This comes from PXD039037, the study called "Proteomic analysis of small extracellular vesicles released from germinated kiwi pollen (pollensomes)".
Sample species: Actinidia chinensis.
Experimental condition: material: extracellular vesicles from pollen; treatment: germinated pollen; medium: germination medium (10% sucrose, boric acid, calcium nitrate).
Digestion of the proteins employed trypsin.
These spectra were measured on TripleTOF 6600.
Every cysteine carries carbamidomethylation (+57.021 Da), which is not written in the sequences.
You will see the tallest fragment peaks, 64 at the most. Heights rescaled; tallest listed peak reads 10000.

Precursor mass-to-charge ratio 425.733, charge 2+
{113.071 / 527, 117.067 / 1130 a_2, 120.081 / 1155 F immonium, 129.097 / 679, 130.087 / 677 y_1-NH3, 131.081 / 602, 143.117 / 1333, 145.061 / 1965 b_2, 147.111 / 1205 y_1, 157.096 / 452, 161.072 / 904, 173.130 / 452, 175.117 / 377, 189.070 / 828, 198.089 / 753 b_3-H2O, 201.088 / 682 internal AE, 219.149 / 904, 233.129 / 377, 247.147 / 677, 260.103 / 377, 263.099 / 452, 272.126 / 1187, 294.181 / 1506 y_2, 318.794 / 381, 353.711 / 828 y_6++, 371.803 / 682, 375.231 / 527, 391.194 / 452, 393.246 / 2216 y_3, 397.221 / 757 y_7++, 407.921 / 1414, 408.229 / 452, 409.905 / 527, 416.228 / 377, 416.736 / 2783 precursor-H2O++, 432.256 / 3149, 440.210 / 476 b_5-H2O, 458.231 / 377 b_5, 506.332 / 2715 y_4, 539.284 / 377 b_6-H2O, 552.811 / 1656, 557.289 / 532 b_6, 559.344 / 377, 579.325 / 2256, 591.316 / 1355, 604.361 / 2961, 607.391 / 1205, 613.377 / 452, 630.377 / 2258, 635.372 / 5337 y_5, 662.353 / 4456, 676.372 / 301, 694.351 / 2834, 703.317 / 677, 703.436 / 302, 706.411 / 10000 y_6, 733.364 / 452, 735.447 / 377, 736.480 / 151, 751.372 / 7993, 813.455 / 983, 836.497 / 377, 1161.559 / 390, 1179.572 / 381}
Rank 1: GSAEIVFK
Confidence: 90%
Runners-up: none
Monoisotopic mass: 849.4596 Da
Explained intensity: 41%
Taxon: Actinidia chinensis